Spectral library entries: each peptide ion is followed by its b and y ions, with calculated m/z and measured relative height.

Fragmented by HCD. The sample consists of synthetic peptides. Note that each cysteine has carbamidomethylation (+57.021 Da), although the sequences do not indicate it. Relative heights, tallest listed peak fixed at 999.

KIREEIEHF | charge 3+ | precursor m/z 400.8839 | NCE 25
166.09(330) = y1
303.15(80) = y2
328.69(20) = b5++
385.23(10) = b6++
432.19(40) = y3
449.75(90) = b7++
480.23(200) = y7++
518.28(350) = b8++
536.77(999) = y8++
545.27(40) = y4
898.50(40) = b7

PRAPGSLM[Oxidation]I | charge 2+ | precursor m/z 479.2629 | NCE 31
132.10(100) = y1
254.16(100) = b2
279.14(290) = y2
283.66(50) = b6++
325.20(70) = b3
340.20(190) = b7++
392.22(20) = y3
413.72(160) = b8++
479.27(120) = b5
566.30(450) = b6
633.33(20) = y6
679.39(999) = b7
704.36(20) = y7
826.42(200) = b8

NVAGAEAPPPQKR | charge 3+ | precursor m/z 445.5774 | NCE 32
175.12(50) = y1
214.12(200) = b2
264.67(20) = y4++
285.16(40) = b3
303.21(10) = y2
313.19(140) = y5++
361.72(519) = y6++
397.24(80) = y7++
461.76(40) = y8++
497.28(10) = y9++
525.79(60) = y10++
528.33(200) = y4
561.31(80) = y11++
625.38(380) = y5
722.43(999) = y6
793.47(160) = y7
922.51(40) = y8

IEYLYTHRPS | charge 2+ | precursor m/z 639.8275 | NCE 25
203.10(240) = y2
243.13(659) = b2
359.20(150) = y3
380.69(70) = y6++
406.20(579) = b3
437.23(120) = y7++
496.26(250) = y4
518.76(999) = y8++
538.78(180) = b8++
583.29(330) = y9++
587.31(20) = b9++
597.31(480) = y5
682.34(40) = b5
760.37(729) = y6
783.39(10) = b6
873.46(280) = y7
920.45(30) = b7
1036.52(390) = y8
1076.55(150) = b8
1165.56(70) = y9

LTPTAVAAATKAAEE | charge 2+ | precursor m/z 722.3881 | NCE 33
148.06(256) = y1
215.14(423) = b2
277.10(141) = y2
312.19(26) = b3
348.14(51) = y3
419.18(77) = y4
484.28(166) = b5
547.27(410) = y5
583.34(128) = b6
615.32(512) = y13++
648.32(461) = y6
654.38(51) = b7
665.85(26) = y14++
719.36(461) = y7
725.42(26) = b8
790.39(666) = y8
796.46(26) = b9
861.43(999) = y9
897.50(13) = b10
960.50(397) = y10
1031.54(333) = y11
1096.64(26) = b12
1132.58(154) = y12
1167.67(38) = b13
1229.64(218) = y13

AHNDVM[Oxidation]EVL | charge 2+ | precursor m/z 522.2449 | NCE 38
132.10(250) = y1
209.10(340) = b2
231.17(100) = y2
269.12(60) = b5++
323.15(120) = b3
342.64(110) = b6++
407.16(20) = b7++
438.17(500) = b4
537.24(999) = b5
684.28(509) = b6
813.32(420) = b7
912.39(20) = b8